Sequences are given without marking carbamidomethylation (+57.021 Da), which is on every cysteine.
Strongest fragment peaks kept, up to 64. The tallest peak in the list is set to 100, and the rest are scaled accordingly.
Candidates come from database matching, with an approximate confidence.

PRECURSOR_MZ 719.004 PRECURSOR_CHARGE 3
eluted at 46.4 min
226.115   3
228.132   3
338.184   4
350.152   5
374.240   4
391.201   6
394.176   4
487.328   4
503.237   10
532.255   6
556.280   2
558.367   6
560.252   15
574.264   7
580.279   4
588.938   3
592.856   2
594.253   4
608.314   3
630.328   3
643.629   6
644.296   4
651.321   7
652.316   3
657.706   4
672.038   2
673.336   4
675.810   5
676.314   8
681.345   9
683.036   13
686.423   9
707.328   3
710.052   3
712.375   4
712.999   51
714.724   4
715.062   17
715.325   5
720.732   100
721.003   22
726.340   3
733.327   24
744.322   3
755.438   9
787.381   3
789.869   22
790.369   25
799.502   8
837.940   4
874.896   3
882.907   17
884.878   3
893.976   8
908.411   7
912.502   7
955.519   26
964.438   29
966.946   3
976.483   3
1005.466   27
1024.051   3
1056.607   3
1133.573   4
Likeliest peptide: QVYWIDCGKPGGSLEACSK 0.99
Bond coverage: 12 of 18
From protein: lysozyme (XAT740_LOCUS33081, A0A815JE94)
Residues whose order the peaks leave open: C7-G8, G11-S13, E15-A16, C17-K19
Peak annotations: b(2) at 228.13; b(3) at 391.20; y(3) at 394.18; y(10) 2+ at 503.24; b(4)-NH3 at 560.25; y(16) 3+ at 588.94; y(5) at 594.25; b(11)-NH3 2+ at 644.30; b(5)-NH3 at 673.34; y(13) 2+ at 675.81; y(18) 3+ at 676.31; y(6) at 707.33; p-H2O 3+ at 713.00; y(14) 2+ at 733.33; b(6)-H2O at 787.38; y(15) 2+ at 789.87; y(15) 2+ 13C at 790.37; y(16) 2+ at 882.91; y(9) at 908.41; y(17) 2+ at 964.44; y(10) at 1005.47; y(11) at 1133.57

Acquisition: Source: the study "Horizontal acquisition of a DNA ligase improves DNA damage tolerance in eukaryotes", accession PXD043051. Organism(s): Adineta vaga. Experimental condition: material: whole animal soluble protein extract. The digest was prepared with trypsin. Data were collected on timsTOF Pro.